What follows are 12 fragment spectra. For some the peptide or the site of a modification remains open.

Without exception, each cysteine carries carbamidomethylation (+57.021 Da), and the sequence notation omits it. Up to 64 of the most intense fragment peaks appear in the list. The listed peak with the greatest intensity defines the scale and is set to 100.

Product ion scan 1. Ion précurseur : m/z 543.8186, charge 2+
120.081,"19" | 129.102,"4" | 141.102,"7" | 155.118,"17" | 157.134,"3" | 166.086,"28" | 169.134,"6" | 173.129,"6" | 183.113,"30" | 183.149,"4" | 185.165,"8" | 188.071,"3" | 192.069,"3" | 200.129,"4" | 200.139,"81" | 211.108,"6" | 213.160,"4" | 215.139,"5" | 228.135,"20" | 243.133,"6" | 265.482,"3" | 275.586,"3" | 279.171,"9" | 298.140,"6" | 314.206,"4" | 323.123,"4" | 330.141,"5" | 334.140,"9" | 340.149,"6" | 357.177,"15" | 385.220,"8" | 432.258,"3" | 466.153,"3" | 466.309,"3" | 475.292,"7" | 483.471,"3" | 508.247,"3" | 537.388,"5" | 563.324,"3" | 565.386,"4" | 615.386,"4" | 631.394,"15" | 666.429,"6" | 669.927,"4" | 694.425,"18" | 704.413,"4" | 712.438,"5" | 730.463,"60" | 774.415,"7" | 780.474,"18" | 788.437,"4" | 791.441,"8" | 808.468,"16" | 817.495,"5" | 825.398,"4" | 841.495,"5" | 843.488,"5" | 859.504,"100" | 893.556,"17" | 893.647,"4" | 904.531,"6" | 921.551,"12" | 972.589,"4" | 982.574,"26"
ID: NLEVRPVLF
Confidence: secure
Other contenders: n/a
Modified residues: none
Formula: C51H83N13O13
Theoretical neutral mass: 1085.6233 Da
Fragment matches:
120.081  immonium F
166.086  y1
185.165  int. VL-CO
200.139  a2
211.108  b2-NH3
213.160  int. VL
215.139  int. LE-CO
228.135  b2
243.133  int. LE
279.171  y2
340.149  b3-NH3
357.177  b3
385.220  int. EVR
475.292  y4
631.394  y5
730.463  y6
780.474  a7
791.441  b7-NH3
808.468  b7
841.495  y7-H2O
859.504  y7
893.556  a8
904.531  b8-NH3
921.551  b8
972.589  y8

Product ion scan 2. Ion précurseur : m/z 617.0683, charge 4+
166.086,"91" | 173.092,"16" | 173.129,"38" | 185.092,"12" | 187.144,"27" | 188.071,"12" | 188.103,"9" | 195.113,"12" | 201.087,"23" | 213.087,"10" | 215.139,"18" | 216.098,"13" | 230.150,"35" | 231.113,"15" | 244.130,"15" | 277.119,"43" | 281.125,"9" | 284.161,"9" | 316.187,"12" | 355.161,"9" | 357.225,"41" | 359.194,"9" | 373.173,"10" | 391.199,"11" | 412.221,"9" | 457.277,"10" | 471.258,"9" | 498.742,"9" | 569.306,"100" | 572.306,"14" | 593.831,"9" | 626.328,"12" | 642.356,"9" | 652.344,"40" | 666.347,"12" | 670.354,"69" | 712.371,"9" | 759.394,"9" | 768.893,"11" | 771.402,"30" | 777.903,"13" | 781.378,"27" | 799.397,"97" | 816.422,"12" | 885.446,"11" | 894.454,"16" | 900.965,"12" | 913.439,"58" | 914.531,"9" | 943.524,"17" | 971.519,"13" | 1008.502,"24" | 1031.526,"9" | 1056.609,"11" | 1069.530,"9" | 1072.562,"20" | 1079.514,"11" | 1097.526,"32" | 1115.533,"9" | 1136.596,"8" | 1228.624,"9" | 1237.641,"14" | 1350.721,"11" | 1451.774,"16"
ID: SLRPDTENTTITKNIDKTAAEF
Confidence: secure
Other contenders: n/a
Modified residues: none
Formula: C105H173N29O39
Theoretical neutral mass: 2464.2445 Da
Fragment matches:
166.086  y1
173.092  int. TA
173.129  a2
185.092  int. PD-CO
187.144  int. TI-CO
188.103  int. NT-CO
201.087  int. AE
213.087  int. PD
215.139  int. TI
216.098  int. NT
230.150  int. TK
244.130  int. DK
277.119  y2-H2O
316.187  int. TTI
357.225  b3
373.173  int. TAAE
391.199  b7-H2O^2+
457.277  int. ITKN
471.258  int. KNID
498.742  b9-H2O^2+
569.306  b5
642.356  a6
652.344  b6-H2O
666.347  y6
670.354  b6
771.402  a7
781.378  y7
799.397  b7
885.446  a8
894.454  y8
913.439  b8
1008.502  y9
1097.526  b10-H2O
1115.533  b10
1136.596  y10
1228.624  b11
1237.641  y11
1350.721  y12
1451.774  y13

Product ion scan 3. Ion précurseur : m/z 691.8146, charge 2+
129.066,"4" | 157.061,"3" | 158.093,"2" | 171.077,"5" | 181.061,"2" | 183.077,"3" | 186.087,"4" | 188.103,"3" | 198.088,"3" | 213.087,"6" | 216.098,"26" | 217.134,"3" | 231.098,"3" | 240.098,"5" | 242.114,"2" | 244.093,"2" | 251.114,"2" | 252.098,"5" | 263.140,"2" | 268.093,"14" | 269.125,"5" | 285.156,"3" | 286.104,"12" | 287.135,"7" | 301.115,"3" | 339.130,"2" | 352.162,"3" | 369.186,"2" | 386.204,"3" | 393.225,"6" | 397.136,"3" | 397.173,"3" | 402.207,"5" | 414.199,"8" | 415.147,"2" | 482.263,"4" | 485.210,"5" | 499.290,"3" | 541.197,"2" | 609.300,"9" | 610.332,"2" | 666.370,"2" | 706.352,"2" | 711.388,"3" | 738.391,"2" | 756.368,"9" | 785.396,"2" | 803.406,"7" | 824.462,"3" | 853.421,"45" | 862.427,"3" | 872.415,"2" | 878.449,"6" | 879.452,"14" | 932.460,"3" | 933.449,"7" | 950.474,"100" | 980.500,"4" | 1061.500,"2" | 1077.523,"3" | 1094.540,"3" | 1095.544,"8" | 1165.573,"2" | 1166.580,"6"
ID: DSTEPPFSEARF
Confidence: probable
Other contenders: n/a
Modified residues: none
Formula: C61H87N15O22
Theoretical neutral mass: 1381.6150 Da
Fragment matches:
213.087  int. TE-H2O
231.098  int. TE
286.104  b3-H2O
393.225  y3
415.147  b4-H2O
609.300  y5
756.368  y6
853.421  y7
932.460  y8-H2O
933.449  y8-NH3
950.474  y8
1061.500  y9-H2O

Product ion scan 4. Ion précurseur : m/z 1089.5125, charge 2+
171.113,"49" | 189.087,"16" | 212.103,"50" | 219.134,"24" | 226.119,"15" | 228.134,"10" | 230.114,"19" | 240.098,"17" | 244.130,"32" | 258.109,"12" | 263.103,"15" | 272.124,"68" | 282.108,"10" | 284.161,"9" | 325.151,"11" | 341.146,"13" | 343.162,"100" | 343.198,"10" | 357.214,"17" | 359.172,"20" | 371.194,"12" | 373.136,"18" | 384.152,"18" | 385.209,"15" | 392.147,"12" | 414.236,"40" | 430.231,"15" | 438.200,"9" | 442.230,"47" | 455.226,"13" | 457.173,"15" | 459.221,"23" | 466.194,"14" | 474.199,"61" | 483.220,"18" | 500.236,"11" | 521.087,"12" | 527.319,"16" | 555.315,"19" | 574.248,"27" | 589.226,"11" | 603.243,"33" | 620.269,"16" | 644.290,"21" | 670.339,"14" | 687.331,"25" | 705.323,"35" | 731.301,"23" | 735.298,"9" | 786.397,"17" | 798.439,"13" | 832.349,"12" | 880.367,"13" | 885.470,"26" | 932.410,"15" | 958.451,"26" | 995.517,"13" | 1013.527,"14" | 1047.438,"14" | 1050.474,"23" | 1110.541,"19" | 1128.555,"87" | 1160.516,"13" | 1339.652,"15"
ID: AVGDVIDKSQDPNFDEQTSL
Confidence: secure
Other contenders: n/a
Modified residues: none
Formula: C92H144N24O37
Theoretical neutral mass: 2177.0124 Da
Fragment matches:
171.113  b2
219.134  y2
228.134  b3
272.124  int. VGD
325.151  b4-H2O
341.146  int. QDP
343.162  b4
357.214  int. IDK
359.172  int. PNF
371.194  int. VGDV
373.136  int. DEQ
385.209  int. GDVI
392.147  int. FDE
414.236  a5
430.231  y4-H2O
442.230  b5
459.221  int. DKSQ
474.199  int. DPNF
527.319  a6
555.315  b6
603.243  int. PNFDE
670.339  b7
731.301  int. PNFDEQ
798.439  b8
885.470  b9
995.517  b10-H2O
1013.527  b10
1050.474  y9
1110.541  b11-H2O
1128.555  b11
1339.652  b13

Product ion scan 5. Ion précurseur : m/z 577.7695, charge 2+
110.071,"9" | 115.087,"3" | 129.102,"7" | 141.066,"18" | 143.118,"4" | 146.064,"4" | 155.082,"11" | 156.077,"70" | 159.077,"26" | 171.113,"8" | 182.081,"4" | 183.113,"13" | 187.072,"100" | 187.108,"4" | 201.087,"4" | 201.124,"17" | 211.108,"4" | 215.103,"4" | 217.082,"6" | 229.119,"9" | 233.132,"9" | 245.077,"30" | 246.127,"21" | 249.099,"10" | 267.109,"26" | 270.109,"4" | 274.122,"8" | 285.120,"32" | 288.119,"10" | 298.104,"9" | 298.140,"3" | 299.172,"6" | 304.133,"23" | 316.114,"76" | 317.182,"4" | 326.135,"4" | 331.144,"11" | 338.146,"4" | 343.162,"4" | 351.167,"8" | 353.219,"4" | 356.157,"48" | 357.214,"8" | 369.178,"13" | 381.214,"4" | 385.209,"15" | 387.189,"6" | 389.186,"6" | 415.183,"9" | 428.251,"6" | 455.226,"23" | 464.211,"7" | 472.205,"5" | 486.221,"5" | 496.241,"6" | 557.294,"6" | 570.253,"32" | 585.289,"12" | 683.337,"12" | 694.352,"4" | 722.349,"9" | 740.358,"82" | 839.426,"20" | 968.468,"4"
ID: ADEVGLDVAEH
Confidence: secure
Other contenders: n/a
Modified residues: none
Formula: C48H75N13O20
Theoretical neutral mass: 1153.5251 Da
Fragment matches:
110.071  immonium H
143.118  int. GL-CO
156.077  y1
159.077  a2
171.113  int. GL
187.072  b2
187.108  int. DV-CO
201.087  int. AE
201.124  int. EV-CO
211.108  int. EV-H2O
215.103  int. DV
217.082  int. DE-CO
229.119  int. EV
245.077  int. DE
267.109  y2-H2O
285.120  y2
288.119  a3
298.104  b3-H2O
316.114  b3
338.146  y3-H2O
356.157  y3
385.209  int. VGLD
387.189  a4
415.183  b4
455.226  y4
472.205  b5
557.294  a6
570.253  y5
585.289  b6
683.337  y6
722.349  y7-H2O
740.358  y7
839.426  y8
968.468  y9

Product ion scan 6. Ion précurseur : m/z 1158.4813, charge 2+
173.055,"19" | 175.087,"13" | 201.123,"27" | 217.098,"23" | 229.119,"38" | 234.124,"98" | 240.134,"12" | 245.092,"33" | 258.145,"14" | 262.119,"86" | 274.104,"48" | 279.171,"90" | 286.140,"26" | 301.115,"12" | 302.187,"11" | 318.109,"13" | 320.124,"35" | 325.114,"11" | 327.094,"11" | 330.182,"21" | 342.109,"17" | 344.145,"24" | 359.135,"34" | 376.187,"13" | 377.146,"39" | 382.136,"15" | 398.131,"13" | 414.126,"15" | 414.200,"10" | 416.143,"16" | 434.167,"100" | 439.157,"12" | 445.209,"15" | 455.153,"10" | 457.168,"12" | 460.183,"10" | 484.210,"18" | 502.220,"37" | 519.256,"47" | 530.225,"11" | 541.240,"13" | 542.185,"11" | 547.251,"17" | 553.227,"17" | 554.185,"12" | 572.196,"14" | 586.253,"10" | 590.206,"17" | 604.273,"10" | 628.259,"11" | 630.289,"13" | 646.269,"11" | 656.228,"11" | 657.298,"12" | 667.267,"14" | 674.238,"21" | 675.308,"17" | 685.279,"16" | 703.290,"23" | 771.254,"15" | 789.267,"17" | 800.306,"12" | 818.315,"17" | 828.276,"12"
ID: NFDGIGAGDDGSNN[Deamidated]GGSTGDLDFL
Confidence: favoured
Other contenders: NFDGIGAGDDGSN[Deamidated]NGGSTGDLDFL, outside chance
Fragment matches (top candidate):
234.124  a2
245.092  b2-NH3
262.119  b2
274.104  int. TGD
279.171  y2
286.140  int. DGI
301.115  int. GAGD
320.124  int. FDG
344.145  int. DLD
359.135  b3-H2O
376.187  y3-H2O
377.146  b3
434.167  b4
519.256  a5
530.225  b5-NH3
547.251  b5
604.273  b6
657.298  b7-H2O
675.308  b7

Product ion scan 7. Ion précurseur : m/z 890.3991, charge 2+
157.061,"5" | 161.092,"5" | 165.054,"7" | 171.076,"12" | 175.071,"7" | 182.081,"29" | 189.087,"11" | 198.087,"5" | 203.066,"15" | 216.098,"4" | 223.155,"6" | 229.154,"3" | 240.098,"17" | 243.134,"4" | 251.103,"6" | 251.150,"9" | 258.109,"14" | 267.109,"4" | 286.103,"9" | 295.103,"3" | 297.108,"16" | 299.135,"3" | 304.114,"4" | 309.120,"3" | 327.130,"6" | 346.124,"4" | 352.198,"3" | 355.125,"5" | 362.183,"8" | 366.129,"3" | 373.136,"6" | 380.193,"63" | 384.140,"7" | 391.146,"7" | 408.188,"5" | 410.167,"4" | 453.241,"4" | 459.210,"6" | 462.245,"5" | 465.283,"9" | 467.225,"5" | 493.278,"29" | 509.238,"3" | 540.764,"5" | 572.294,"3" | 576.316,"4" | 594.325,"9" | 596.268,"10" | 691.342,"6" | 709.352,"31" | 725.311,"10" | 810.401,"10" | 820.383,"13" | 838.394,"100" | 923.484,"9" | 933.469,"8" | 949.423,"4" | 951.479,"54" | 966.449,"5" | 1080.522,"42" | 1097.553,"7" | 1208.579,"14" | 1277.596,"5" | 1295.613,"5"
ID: IEHITDEIEQSTSDY
Confidence: secure
Other contenders: n/a
Modified residues: none
Formula: C75H114N18O32
Theoretical neutral mass: 1778.7847 Da
Fragment matches:
161.092  int. ST-CO
171.076  int. ST-H2O
175.071  int. SD-CO
182.081  y1
189.087  int. ST
198.087  int. QS-H2O
203.066  int. SD
216.098  int. QS
223.155  int. HI-CO
240.098  int. EQ-H2O
243.134  b2
251.150  int. HI
258.109  int. EQ
267.109  int. EH
286.103  int. TSD-H2O
297.108  y2
304.114  int. TSD
346.124  int. TDE
352.198  a3
362.183  b3-H2O
366.129  y3-H2O
380.193  b3
384.140  y3
391.146  int. STSD
459.210  int. ITDE
465.283  a4
467.225  int. HITD
493.278  b4
540.764  b9^2+
576.316  b5-H2O
594.325  b5
691.342  b6-H2O
709.352  b6
810.401  a7
820.383  b7-H2O
838.394  b7
923.484  a8
933.469  b8-H2O
951.479  b8
1080.522  b9
1208.579  b10
1277.596  b11-H2O
1295.613  b11

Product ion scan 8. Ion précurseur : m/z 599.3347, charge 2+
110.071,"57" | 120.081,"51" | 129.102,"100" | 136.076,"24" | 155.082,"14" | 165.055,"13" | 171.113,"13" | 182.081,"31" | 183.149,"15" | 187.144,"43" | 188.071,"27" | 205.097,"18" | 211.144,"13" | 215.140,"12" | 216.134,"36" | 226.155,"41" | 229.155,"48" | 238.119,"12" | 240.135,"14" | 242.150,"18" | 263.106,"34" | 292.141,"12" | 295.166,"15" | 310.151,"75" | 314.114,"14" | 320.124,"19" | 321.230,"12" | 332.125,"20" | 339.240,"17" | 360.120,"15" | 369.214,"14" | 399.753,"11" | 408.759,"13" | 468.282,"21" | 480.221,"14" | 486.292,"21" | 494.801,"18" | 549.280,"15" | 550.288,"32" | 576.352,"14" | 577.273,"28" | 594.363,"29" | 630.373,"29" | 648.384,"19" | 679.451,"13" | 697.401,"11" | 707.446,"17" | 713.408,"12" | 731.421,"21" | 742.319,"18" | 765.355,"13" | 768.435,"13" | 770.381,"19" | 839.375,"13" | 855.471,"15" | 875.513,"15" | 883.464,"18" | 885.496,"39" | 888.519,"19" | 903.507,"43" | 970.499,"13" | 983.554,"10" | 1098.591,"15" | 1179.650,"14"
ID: TAHPKLPGTIY
Confidence: probable
Other contenders: n/a
Modified residues: none
Formula: C56H88N14O15
Theoretical neutral mass: 1196.6554 Da
Fragment matches:
110.071  immonium H
136.076  immonium Y
155.082  b2-H2O
182.081  y1
292.141  b3-H2O
295.166  y2
310.151  b3
339.240  int. PKL
369.214  int. LPGT
550.288  y5
594.363  int. PKLPGT
630.373  b6-H2O
648.384  b6
875.513  a9
885.496  b9-H2O
888.519  y8
903.507  b9

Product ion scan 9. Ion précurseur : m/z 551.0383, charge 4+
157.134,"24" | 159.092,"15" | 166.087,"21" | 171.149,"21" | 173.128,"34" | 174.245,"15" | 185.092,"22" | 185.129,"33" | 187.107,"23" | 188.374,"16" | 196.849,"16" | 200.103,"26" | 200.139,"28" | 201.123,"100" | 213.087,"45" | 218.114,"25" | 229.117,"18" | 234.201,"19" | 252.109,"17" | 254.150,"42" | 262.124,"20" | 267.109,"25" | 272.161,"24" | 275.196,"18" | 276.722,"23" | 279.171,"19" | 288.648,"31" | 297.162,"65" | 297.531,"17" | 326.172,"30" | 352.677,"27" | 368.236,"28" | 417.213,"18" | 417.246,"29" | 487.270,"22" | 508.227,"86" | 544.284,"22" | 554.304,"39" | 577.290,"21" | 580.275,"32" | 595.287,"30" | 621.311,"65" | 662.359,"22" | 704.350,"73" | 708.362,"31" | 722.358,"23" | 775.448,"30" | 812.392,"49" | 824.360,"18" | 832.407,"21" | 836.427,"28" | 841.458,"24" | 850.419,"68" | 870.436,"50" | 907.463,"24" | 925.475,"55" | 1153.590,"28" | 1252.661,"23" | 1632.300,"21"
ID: AANHNITQVVDILEEHAKQA
Confidence: secure
Other contenders: n/a
Modified residues: none
Formula: C94H153N29O32
Theoretical neutral mass: 2200.1236 Da
Fragment matches:
200.103  y2-H2O
218.114  y2
352.677  b7-H2O^2+
417.246  y4
508.227  b5
554.304  y5
621.311  b6
704.350  b7-H2O
722.358  b7
812.392  y7
832.407  b8-H2O
850.419  b8
907.463  y8-H2O
925.475  y8
1153.590  y10
1252.661  y11

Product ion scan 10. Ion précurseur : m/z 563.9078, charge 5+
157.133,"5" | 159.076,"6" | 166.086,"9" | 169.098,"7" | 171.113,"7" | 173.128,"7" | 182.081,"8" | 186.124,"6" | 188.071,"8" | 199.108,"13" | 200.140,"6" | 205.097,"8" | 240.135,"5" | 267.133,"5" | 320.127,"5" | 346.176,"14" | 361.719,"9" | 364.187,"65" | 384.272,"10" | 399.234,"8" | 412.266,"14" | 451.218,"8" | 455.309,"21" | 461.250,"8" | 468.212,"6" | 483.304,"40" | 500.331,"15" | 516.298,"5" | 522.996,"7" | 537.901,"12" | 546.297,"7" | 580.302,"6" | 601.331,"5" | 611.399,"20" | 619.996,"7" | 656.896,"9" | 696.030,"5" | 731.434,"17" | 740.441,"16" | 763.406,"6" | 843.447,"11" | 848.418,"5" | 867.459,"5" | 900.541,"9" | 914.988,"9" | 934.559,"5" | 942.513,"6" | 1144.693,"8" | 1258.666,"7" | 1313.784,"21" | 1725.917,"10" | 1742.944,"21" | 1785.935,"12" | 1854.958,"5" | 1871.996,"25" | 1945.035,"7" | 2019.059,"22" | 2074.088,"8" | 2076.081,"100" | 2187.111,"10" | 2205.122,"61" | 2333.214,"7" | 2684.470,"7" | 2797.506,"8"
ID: ARAIAKEGFESIRQGGNAVEIRRGVM
Confidence: probable
Other contenders: n/a
Modified residues: none
Formula: C119H203N41O36S
Theoretical neutral mass: 2814.5035 Da
Fragment matches:
171.113  int. AV
200.140  int. AK
205.097  int. GF
361.719  b7-H2O^2+
384.272  a4
399.234  b8^2+
412.266  b4
455.309  a5
483.304  b5
601.331  y11^2+
611.399  b6
731.434  y6
740.441  b7
763.406  y14-NH3^2+
843.447  y7-NH3
942.513  y8-NH3
1258.666  y12
1725.917  y16-NH3
1742.944  y16
1785.935  b17
1854.958  y17-NH3
1871.996  y17
2019.059  y18
2076.081  y19
2187.111  y20-H2O
2205.122  y20
2333.214  y21

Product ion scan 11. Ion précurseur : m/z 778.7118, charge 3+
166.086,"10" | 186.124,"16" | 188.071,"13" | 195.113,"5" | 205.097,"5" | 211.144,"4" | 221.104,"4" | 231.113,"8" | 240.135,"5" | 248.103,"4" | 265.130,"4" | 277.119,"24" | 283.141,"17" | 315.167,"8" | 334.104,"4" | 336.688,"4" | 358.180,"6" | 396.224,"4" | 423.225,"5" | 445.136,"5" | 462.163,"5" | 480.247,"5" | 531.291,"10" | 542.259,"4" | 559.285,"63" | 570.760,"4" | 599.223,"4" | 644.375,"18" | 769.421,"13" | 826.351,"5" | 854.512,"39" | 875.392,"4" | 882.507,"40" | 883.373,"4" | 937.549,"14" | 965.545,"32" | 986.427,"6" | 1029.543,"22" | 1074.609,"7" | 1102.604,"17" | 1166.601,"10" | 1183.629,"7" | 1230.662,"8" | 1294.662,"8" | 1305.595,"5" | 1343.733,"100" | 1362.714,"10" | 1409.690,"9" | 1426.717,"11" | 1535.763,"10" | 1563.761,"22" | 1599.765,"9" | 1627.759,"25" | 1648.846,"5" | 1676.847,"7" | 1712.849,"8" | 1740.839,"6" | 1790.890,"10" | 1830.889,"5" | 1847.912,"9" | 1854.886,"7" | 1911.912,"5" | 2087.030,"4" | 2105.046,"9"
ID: RSVSELPIM[Oxidation]HQDW[Dioxidation]LNGKEF
Confidence: probable
Other contenders: n/a
Modified residues: oxidation on M9 and dioxidation on W13
Formula: C102H156N28O33S
Theoretical neutral mass: 2333.1110 Da
Fragment matches:
166.086  y1
277.119  y2-H2O
315.167  int. GKE
336.688  b6^2+
358.180  int. PIM[Oxidation]
423.225  y3
462.163  int. QDW[Dioxidation]
480.247  y4
531.291  a5
542.259  b5-NH3
559.285  b5
599.223  int. HQDW[Dioxidation]
769.421  b7
854.512  a8
882.507  b8
965.545  b9-CH4SO
1029.543  b9
1102.604  b10-CH4SO
1166.601  b10
1230.662  b11-CH4SO
1294.662  b11
1305.595  y10
1409.690  b12
1563.761  b13-CH4SO
1599.765  a13
1627.759  b13
1676.847  b14-CH4SO
1712.849  a14
1740.839  b14
1790.890  b15-CH4SO
1847.912  b16-CH4SO
1854.886  b15
1911.912  b16
2105.046  b18-CH4SO

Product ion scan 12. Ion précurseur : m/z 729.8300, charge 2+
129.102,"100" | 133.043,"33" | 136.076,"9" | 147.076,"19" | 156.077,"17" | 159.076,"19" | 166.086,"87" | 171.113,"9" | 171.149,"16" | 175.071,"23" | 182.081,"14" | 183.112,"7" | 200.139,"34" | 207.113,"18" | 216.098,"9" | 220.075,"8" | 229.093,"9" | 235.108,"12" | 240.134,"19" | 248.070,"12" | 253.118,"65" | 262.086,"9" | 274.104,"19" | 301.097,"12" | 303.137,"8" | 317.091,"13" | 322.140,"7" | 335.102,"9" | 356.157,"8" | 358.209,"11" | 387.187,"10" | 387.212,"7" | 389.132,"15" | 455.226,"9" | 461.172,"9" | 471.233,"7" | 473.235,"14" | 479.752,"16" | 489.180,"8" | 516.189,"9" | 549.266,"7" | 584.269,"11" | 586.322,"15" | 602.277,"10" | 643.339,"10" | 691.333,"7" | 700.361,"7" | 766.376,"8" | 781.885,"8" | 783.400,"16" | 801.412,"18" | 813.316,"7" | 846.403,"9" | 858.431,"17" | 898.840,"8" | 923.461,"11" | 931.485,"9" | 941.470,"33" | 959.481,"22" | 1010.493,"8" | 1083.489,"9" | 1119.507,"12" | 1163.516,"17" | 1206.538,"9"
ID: AKTGDLGGTGTCSSF
Confidence: secure
Other contenders: n/a
Modified residues: only the fixed ones
Formula: C59H95N17O24S
Theoretical neutral mass: 1457.6457 Da
Fragment matches:
133.043  immonium C(cam)
147.076  int. SS-CO
159.076  int. TG
166.086  y1
171.113  int. LG
175.071  int. SS
183.112  b2-NH3
200.139  b2
216.098  int. GGT
220.075  int. CS-CO
235.108  y2-H2O
248.070  int. CS
253.118  y2
262.086  int. TC
274.104  int. TGD
317.091  int. CSS-H2O
322.140  y3-H2O
335.102  int. CSS
358.209  b4
387.187  int. TGDL
455.226  b5-H2O
471.233  b11-H2O^2+
473.235  b5
586.322  b6
643.339  b7
700.361  b8
783.400  b9-H2O
801.412  b9
858.431  b10
931.485  a11
941.470  b11-H2O
959.481  b11
1119.507  b12
1206.538  b13

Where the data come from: The analysed material came from Caenorhabditis elegans. Enzyme used for proteolysis: chymotrypsin.